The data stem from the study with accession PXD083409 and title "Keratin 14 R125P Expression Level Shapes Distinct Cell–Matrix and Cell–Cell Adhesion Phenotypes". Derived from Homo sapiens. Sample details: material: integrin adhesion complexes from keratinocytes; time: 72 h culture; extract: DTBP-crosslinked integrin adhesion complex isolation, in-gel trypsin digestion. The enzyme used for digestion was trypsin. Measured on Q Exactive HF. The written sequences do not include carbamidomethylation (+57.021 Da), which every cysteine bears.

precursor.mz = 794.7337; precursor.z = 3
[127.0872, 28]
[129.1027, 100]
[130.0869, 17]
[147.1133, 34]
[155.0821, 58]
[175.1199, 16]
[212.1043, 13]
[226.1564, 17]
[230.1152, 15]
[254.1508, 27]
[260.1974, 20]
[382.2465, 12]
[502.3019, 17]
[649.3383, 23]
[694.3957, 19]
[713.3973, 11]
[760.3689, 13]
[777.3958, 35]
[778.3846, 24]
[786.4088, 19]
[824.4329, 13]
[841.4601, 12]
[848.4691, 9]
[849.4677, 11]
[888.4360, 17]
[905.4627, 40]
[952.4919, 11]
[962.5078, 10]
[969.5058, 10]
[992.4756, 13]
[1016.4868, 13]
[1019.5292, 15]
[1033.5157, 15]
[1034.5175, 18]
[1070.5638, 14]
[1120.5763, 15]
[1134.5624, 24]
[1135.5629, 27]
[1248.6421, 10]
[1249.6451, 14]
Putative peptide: GPVKPTGGPGGGGTQTQQQM(+15.99)NQLK (secure, 99%)
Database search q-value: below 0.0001
Source protein: Probable ATP-dependent RNA helicase DDX6 (DDX6, P26196)
Position in protein: 23-46
Protein's organism: Homo sapiens
Neutral mass: 2381.179 Da
Fragment assignments: 129.1027 y1-H2O+, 155.0821 b2+, 905.4627 y7+, 777.3958 y6+, 147.1133 y1+, 127.0872 a2+, 1135.5629 y9+ isotope, 254.1508 b3+, 1134.5624 y9+, 649.3383 y5+, 260.1974 y2+, 694.3957 b8+, 1034.5175 y8+ isotope, 130.0869 y1-NH3+, 502.3019 y4+, 226.1564 a3+, 888.4360 y7-NH3+, 1033.5157 y8+, 230.1152 internal TQ, 1120.5763 b14+, 1019.5292 b13+, 1070.5638 y9-CH4SO+, 1249.6451 b15+ isotope, 1016.4868 y8-NH3+, 212.1043 internal GGP, 760.3689 y6-NH3+, 992.4756 y20-NH3++, 382.2465 b4+, 841.4601 y7-CH4SO+, 713.3973 y6-CH4SO+, 962.5078 b12+, 1248.6421 b15+, 848.4691 b10+